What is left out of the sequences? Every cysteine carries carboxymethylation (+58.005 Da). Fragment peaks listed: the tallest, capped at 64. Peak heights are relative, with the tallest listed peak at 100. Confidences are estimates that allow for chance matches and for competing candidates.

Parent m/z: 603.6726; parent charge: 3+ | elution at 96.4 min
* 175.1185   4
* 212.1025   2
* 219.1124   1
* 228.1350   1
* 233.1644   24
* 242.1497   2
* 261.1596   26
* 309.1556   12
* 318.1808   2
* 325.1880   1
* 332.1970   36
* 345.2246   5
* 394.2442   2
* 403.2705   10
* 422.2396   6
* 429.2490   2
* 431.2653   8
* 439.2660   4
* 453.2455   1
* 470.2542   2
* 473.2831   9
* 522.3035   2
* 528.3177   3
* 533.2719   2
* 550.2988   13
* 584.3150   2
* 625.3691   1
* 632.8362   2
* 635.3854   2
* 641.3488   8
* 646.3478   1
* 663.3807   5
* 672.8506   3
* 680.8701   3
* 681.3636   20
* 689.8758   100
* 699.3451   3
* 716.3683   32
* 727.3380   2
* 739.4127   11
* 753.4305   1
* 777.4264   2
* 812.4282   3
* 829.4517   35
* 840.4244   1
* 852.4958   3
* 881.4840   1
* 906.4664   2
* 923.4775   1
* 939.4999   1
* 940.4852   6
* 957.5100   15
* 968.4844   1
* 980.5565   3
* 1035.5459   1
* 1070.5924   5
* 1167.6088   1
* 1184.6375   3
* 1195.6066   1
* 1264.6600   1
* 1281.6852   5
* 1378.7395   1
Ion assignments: 175.1185 = y1; 212.1025 = int PN; 219.1124 = int FA; 228.1350 = int NL; 233.1644 = a2; 242.1497 = int LQ; 261.1596 = b2; 309.1556 = int PPN; 318.1808 = int FAV; 325.1880 = int PNL; 332.1970 = b3; 345.2246 = y3; 403.2705 = a4; 422.2396 = int PPNL; 431.2653 = b4; 453.2455 = int PNLQ; 470.2542 = y8-H2O^2; 473.2831 = y4; 528.3177 = b5; 550.2988 = int PPNLQ; 584.3150 = y5-H2O; 625.3691 = b6; 632.8362 = y11-NH3^2; 641.3488 = y11^2; 663.3807 = int PPNLQL; 680.8701 = y12-H2O^2; 681.3636 = y12-NH3^2; 689.8758 = y12^2; 699.3451 = y6-NH3; 716.3683 = y6; 739.4127 = b7; 812.4282 = y7-NH3; 829.4517 = y7; 852.4958 = b8; 939.4999 = y8-H2O; 940.4852 = y8-NH3; 957.5100 = y8; 980.5565 = b9; 1070.5924 = y9; 1167.6088 = y10-NH3; 1184.6375 = y10; 1264.6600 = y11-NH3; 1281.6852 = y11; 1378.7395 = y12
Best candidate: LFAVPPNLQLNEQGLR
Certainty: very strong, 99%
Alternatives: nothing close
PTMs: none
Precursor error: +0.8 ppm
Share of listed intensity explained: 93%
Bond coverage: 12 of 15
Precursor neutral mass: 1807.996 Da
Residues the ladder does not order: L1-F2, N11-E12, G14-L15

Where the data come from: The sample derives from Sus scrofa. Sample details: material: small intestinal submucosa; treatment: decellularized (commercial). Digestion enzyme: trypsin. Which instrument? Orbitrap Fusion.